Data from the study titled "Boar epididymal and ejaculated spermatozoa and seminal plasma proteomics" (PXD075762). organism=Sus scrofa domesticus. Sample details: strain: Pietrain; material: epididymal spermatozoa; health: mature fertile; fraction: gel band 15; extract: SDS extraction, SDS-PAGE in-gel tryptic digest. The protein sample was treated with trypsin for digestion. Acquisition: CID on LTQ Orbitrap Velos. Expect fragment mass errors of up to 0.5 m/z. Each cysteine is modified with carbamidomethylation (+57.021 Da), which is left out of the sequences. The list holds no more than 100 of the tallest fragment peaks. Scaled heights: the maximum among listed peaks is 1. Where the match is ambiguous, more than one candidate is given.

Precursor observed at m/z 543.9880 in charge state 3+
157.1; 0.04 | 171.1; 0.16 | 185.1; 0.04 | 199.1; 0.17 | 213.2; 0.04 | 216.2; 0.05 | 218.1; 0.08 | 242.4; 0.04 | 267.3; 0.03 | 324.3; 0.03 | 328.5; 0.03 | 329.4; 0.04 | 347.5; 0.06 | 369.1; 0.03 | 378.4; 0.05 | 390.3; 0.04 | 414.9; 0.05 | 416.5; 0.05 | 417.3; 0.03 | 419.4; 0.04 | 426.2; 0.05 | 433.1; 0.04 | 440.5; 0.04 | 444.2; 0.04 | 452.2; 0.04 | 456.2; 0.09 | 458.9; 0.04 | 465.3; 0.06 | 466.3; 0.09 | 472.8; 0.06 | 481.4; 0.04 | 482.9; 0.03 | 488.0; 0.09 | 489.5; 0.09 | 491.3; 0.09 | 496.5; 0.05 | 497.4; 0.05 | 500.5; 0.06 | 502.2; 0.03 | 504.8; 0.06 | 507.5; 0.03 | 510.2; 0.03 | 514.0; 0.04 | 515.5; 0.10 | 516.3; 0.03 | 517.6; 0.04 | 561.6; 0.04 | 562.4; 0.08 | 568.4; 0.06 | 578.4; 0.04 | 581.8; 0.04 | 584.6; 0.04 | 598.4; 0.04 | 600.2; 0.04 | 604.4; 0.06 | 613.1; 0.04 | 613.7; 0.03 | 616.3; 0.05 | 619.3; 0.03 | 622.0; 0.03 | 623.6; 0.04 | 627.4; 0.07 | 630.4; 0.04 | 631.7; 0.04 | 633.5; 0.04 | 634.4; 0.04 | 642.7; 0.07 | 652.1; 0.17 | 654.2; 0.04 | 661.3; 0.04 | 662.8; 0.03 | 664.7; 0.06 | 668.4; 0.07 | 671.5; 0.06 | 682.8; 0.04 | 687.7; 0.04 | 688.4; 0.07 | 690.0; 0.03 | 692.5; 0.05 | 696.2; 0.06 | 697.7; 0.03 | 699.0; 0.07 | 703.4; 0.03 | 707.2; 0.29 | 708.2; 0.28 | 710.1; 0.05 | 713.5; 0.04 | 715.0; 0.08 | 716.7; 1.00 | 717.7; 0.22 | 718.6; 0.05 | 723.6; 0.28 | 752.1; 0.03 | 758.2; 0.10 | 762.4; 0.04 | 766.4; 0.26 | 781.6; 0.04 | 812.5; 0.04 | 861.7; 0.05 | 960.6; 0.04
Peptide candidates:
- VVETLKVVEASKEAK, probability 99%
Modifications: none
Calculated mass: 1628.9349 Da
Precursor error: +4.5 ppm
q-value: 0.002
Precursor neutral mass: 1628.942 Da
Peaks accounted for:
171.1 a2
199.1 b2
218.1 y2
562.4 y5
652.1 y12(2+)
707.2 b13(2+)
716.7 y13(2+)
762.4 y7
766.4 y14(2+)
960.6 y9